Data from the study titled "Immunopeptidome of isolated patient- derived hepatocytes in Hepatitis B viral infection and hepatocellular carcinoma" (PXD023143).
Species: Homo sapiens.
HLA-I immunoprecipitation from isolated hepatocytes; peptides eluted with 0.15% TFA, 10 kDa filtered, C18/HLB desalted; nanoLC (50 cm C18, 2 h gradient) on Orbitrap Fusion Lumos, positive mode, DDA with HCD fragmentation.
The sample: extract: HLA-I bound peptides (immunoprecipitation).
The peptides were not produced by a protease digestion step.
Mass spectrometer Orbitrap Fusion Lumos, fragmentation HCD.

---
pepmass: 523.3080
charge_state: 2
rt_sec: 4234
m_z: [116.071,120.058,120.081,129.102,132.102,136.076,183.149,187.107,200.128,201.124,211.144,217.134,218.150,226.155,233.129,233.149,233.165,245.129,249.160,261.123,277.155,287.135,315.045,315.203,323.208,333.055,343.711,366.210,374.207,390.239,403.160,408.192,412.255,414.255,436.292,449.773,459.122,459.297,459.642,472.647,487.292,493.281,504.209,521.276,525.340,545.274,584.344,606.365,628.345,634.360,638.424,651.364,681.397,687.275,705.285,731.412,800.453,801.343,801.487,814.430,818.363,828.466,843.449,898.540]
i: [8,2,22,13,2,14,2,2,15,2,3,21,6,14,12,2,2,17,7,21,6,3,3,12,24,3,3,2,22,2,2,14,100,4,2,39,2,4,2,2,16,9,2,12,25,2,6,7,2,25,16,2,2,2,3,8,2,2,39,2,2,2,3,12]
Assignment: FPYILPPKA
How sure: almost certain
Molecular formula: C54H80N10O11
Mass error: +0.6 ppm
Matched intensity: 85%
Source protein: Sorting nexin-14 (SNX14, Q9Y5W7)
Location: 252-260
Stretches of unproven order: K8-A9
Peaks accounted for: immonium F (120.081); immonium Y (136.076); int(LP-CO) (183.149); y2-NH3 (201.124); int(LP) (211.144); a2 (217.134); y2 (218.150); int(PK) (226.155); int(PY-CO) (233.129); b2 (245.129); int(YI-CO) (249.160); int(PY) (261.123); int(YI) (277.155); y3 (315.203); int(PPK) (323.208); int(PYI) (374.207); int(YIL) (390.239); b3 (408.192); y4 (412.255); int(LPPK) (436.292); y8^2 (449.773); int(PYIL) (487.292); a4 (493.281); b4 (521.276); y5 (525.340); int(PYILP) (584.344); a5 (606.365); b5 (634.360); y6 (638.424); int(PYILPP) (681.397); b6 (731.412); y7 (801.487); b7 (828.466); y8 (898.540)